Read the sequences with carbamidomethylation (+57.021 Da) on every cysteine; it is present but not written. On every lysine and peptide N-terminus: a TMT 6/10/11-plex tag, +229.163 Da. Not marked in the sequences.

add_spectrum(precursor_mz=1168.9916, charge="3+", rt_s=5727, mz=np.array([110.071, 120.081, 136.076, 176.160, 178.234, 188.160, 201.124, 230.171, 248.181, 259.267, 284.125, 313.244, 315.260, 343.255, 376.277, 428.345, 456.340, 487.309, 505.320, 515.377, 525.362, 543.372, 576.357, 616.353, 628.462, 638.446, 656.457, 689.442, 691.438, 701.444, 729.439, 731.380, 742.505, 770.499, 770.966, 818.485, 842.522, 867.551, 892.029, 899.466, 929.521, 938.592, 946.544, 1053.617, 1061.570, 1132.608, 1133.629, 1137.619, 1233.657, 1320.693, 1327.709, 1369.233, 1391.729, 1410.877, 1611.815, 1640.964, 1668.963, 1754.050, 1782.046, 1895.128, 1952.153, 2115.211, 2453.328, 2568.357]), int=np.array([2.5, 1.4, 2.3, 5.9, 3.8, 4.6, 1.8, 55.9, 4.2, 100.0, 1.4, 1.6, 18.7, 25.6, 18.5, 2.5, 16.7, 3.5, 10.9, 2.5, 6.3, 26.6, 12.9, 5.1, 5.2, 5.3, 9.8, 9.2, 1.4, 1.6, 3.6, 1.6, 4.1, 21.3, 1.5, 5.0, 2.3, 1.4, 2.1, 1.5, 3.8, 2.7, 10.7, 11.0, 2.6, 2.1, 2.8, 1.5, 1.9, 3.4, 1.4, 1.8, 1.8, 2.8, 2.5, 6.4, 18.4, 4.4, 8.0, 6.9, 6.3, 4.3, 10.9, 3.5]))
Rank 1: IISINPANKEEIIGYASTADQELAEK
Chance of being right: 90%
Modified residues: only the fixed ones | Elemental formula: C147[13C]12H261N34[15N]3O50 | Error: +5.6 ppm | Matched intensity: 59% | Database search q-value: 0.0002 | Organism: Bacillus subtilis | Precursor neutral mass: 3503.953 Da | Residues the ladder does not order: K9-I13, G14-Y15
Annotation: 136.08 Imm-Y; 201.12 int(IS); 230.17 whole tag; 315.26 a1; 343.26 b1; 376.28 y1; 428.35 a2; 456.34 b2; 487.31 y2-H2O; 505.32 y2; 515.38 a3; 525.36 b3-H2O; 543.37 b3; 576.36 y3; 616.35 int(KEE); 628.46 a4; 638.45 b4-H2O; 656.46 b4; 689.44 y4; 729.44 int(KEEI); 742.51 a5; 770.50 b5; 818.49 y5; 867.55 b6; 929.52 y6-NH3; 938.59 b7; 946.54 y6; 1061.57 y7; 1132.61 y8; 1233.66 y9; 1320.69 y10; 1391.73 y11; 1611.82 y13; 2453.33 y18

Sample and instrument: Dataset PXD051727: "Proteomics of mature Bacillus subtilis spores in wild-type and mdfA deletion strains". Source organism: Bacillus subtilis PY79. Experimental condition: strain: PY79; material: mature spores; extract: high pH reversed-phase peptide fraction; fraction: 4. Digestion enzyme: trypsin. Acquired on Orbitrap Fusion.